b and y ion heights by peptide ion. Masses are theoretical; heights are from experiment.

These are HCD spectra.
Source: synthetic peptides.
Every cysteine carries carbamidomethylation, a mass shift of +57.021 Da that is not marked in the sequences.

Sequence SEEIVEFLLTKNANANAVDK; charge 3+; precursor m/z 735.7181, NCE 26
147.113 4 <y1> | 217.082 70 <b2> | 262.140 7 <y2> | 346.124 61 <b3> | 361.208 5 <y3> | 459.209 25 <b4> | 522.775 7 <y10 2+> | 546.288 3 <y5> | 558.277 9 <b5> | 573.299 14 <y11 2+> |
617.325 6 <y6> | 629.841 16 <y12 2+> | 645.353 2 <b11 2+> | 686.383 19 <y13 2+> | 731.368 15 <y7> | 759.917 25 <y14 2+> | 802.405 7 <y8> | 824.439 60 <y15 2+> | 834.388 4 <b7> | 873.973 100 <y16 2+> |
916.448 19 <y9> | 930.515 46 <y17 2+> | 947.472 2 <b8> | 972.507 2 <b18 2+> | 995.036 81 <y18 2+> | 1044.543 5 <y10> | 1059.557 2 <y19 2+> | 1060.556 3 <b9> | 1145.591 8 <y11> | 1258.675 5 <y12> |
1371.759 2 <y13>

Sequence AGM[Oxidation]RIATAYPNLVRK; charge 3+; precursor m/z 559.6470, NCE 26
147.113 4 <y1> | 303.214 2 <y2> | 308.665 2 <b6 2+> | 359.189 5 <b7 2+> | 363.735 100 <y6 2+> | 394.708 18 <b8 2+> | 402.282 6 <y3> | 445.266 16 <y7 2+> | 476.239 8 <b9 2+> | 480.785 2 <y8 2+> |
515.366 6 <y4> | 524.766 2 <b10 2+> | 531.309 2 <y9 2+> | 545.286 3 <b5> | 566.827 1 <y10 2+> | 581.787 1 <b11 2+> | 616.324 4 <b6> | 638.329 1 <b12 2+> | 687.864 2 <b13 2+> | 701.420 1 <y12 2+> |
717.371 5 <b7> | 726.462 75 <y6> | 765.914 3 <b14 2+> | 774.938 2 <y13 2+> | 788.408 38 <b8> | 803.448 1 <y14 2+> | 889.525 5 <y7> | 951.472 26 <b9> | 960.562 1 <y8> | 1061.610 1 <y9>

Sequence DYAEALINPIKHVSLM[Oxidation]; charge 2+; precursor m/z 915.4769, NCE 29
166.053 47 <y1> | 279.098 38 <b2> | 279.137 29 <y2> | 350.135 39 <b3> | 366.169 28 <y3> | 465.238 9 <y4> | 479.177 44 <b4> | 527.789 5 <y9 2+> | 550.214 95 <b5> | 584.331 4 <y10 2+> |
602.297 36 <y5> | 640.873 10 <y11 2+> | 663.298 100 <b6> | 676.392 17 <y12 2+> | 683.362 32 <b12 2+> | 730.392 21 <y6> | 732.896 46 <b13 2+> | 740.913 11 <y13 2+> | 776.412 80 <b14 2+> | 832.954 25 <b15 2+> |
843.476 4 <y7> | 857.963 15 <y15 2+> | 890.425 9 <b8> | 940.528 88 <y8> | 1054.571 75 <y9> | 1100.562 2 <b10> | 1167.655 40 <y10> | 1228.657 4 <b11> | 1280.740 15 <y11> | 1351.777 7 <y12> |
1365.716 3 <b12> | 1464.785 9 <b13> | 1480.819 2 <y13> | 1551.817 3 <b14>

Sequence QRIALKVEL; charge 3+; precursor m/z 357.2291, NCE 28
132.102 100 <y1> | 261.145 6 <y2> | 285.167 34 <b2> | 398.251 25 <b3> | 405.271 11 <b7 2+> | 469.288 26 <b4> | 469.793 17 <b8 2+> | 488.308 34 <y4> | 582.372 66 <b5> | 601.392 17 <y5> |
672.429 3 <y6> | 710.467 14 <b6>

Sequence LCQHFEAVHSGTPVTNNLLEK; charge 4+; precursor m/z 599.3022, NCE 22
147.113 9 <y1> | 274.122 4 <b2> | 276.155 8 <y2> | 308.687 1 <y5 2+> | 343.658 1 <b5 2+> | 365.708 8 <y6 2+> | 374.843 1 <b9 3+> | 389.239 18 <y3> | 416.232 45 <y7 2+> | 422.861 1 <b11 3+> |
456.544 29 <b12 3+> | 488.894 18 <b13 3+> | 502.324 12 <y4> | 514.293 25 <y9 2+> | 521.917 16 <b14 3+> | 539.240 2 <b4> | 555.600 24 <b15 3+> | 561.761 4 <b9 2+> | 564.817 1 <y10 2+> | 605.277 1 <b10 2+> |
616.366 21 <y5> | 631.628 11 <b17 3+> | 633.788 1 <b11 2+> | 669.323 8 <b18 3+> | 684.312 100 <b12 2+> | 686.308 1 <b5> | 707.018 2 <b19 3+> | 707.696 5 <y19 3+> | 730.409 46 <y6> | 732.838 3 <b13 2+> |
750.032 2 <b20 3+> | 761.039 4 <y20 3+> | 782.372 70 <b14 2+> | 831.457 99 <y7> | 832.896 10 <b15 2+> | 889.918 4 <b16 2+> | 930.525 3 <y8> | 946.939 7 <b17 2+> | 985.456 1 <b8> | 1003.481 3 <b18 2+> |
1027.578 4 <y9>

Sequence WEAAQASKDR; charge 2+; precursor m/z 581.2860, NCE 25
175.119 22 <y1> | 290.146 5 <y2> | 316.129 57 <b2> | 352.688 2 <y6 2+> | 387.166 24 <b3> | 388.206 3 <y7 2+> | 418.241 4 <y3> | 423.725 77 <y8 2+> | 458.203 10 <b4> | 488.246 24 <y9 2+> |
505.273 16 <y4> | 576.310 35 <y5> | 586.262 9 <b5> | 657.299 4 <b6> | 704.369 32 <y6> | 744.331 1 <b7> | 775.406 34 <y7> | 846.443 100 <y8> | 872.426 2 <b8> | 975.485 17 <y9> |
987.453 16 <b9>

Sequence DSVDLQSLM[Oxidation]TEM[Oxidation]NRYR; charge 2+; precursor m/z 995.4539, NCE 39
175.119 78 <y1> | 203.066 59 <b2> | 302.135 51 <b3> | 338.182 24 <y2> | 417.162 100 <b4> | 530.246 27 <b5> | 658.304 24 <b6> | 730.835 15 <y11 2+> | 745.336 25 <b7>

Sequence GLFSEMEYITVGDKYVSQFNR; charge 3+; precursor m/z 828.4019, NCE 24
171.113 26 <b2> | 175.119 11 <y1> | 318.181 16 <b3> | 405.213 12 <b4> | 564.289 35 <y4> | 607.302 27 <y10 2+> | 651.321 15 <y5> | 707.360 15 <y12 2+> | 750.389 12 <y6> | 763.902 17 <y13 2+> |
845.433 41 <y14 2+> | 909.955 56 <y15 2+> | 913.453 18 <y7> | 975.475 64 <y16 2+> | 1039.996 49 <y17 2+> | 1083.512 100 <y18 2+> | 1157.046 31 <y19 2+> | 1213.589 10 <y20 2+> | 1213.596 10 <y10>

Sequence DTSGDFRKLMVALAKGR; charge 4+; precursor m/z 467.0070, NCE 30
175.119 3 <y1> | 180.621 1 <y3 2+> | 216.140 2 <y4 2+> | 217.082 9 <b2> | 232.140 2 <y2> | 272.682 2 <y5 2+> | 308.200 2 <y6 2+> | 357.735 2 <y7 2+> | 360.235 5 <y3> | 361.135 1 <b4> |
423.255 2 <y8 2+> | 431.272 11 <y4> | 463.955 21 <y12 3+> | 479.797 2 <y9 2+> | 502.298 3 <y13 3+> | 521.305 20 <y14 3+> | 550.315 100 <y15 3+> | 583.998 5 <y16 3+> | 615.394 10 <y6> | 695.429 1 <y12 2+> |
714.462 3 <y7> | 845.503 1 <y8>

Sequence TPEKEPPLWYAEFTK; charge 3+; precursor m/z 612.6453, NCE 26
147.113 5 <y1> | 199.108 10 <b2> | 248.160 6 <y2> | 328.150 3 <b3> | 341.674 11 <b6 2+> | 379.690 15 <y6 2+> | 390.200 32 <b7 2+> | 395.229 10 <y3> | 446.742 46 <b8 2+> | 456.245 4 <b4> |
472.729 21 <y7 2+> | 524.271 14 <y4> | 539.782 48 <b9 2+> | 577.798 4 <y9 2+> | 585.288 14 <b5> | 595.309 64 <y5> | 621.314 16 <b10 2+> | 626.324 14 <y10 2+> | 656.832 4 <b11 2+> | 682.341 11 <b6> |
721.354 3 <b12 2+> | 754.893 4 <y12 2+> | 758.372 100 <y6> | 779.393 3 <b7> | 794.888 1 <b13 2+> | 819.414 10 <y13 2+> | 845.412 1 <b14 2+> | 867.940 10 <y14 2+> | 892.477 51 <b8> | 944.451 73 <y7> |
1057.535 11 <y8> | 1078.557 13 <b9> | 1154.588 2 <y9> | 1251.641 4 <y10>